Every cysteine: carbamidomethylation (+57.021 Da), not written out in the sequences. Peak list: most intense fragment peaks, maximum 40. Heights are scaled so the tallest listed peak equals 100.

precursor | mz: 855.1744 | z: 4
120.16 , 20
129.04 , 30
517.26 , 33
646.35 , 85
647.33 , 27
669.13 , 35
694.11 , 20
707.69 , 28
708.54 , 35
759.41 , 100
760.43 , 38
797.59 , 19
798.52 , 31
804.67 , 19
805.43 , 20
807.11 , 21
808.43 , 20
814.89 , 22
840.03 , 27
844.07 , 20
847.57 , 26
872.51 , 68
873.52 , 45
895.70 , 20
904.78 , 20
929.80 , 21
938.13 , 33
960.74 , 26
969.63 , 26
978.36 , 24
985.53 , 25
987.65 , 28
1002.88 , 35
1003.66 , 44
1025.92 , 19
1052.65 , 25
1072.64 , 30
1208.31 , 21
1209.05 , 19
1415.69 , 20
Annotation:
mz,ion
517.26,y4+
646.35,y5+ +E
759.41,y6+ +L
872.51,y7+ +L
985.53,y8+ +L
1072.64,y9+ +S
1002.88,y17++
807.11,b13++
929.80,b15++ +VF
987.65,b16++ +D
847.57,b14-H2O++
1208.31,b20-H2O++
120.16,imm(F)
647.33,y5+ isotope
760.43,y6+ isotope
873.52,y7+ isotope
Possible sequences:
1. Q(+0.98)KDVDKEFYLFPTVFDENESLLLEDNIR | 0.45
2. QKDVDKEFYLFPTVFDEN(+0.98)ESLLLEDNIR | 0.10
3. QKDVDKEFYLFPTVFDENESLLLEDNIR via the M+1 peak | 0.05
Precursor neutral mass: 3416.668 Da

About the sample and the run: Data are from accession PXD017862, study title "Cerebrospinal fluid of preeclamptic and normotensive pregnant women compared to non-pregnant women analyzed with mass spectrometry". The material is from Homo sapiens. The sample: material: cerebrospinal fluid. Proteolysis: trypsin. Which instrument and fragmentation? Orbitrap Fusion Lumos and HCD. The fragment scans are low resolution (about ±0.5 m/z).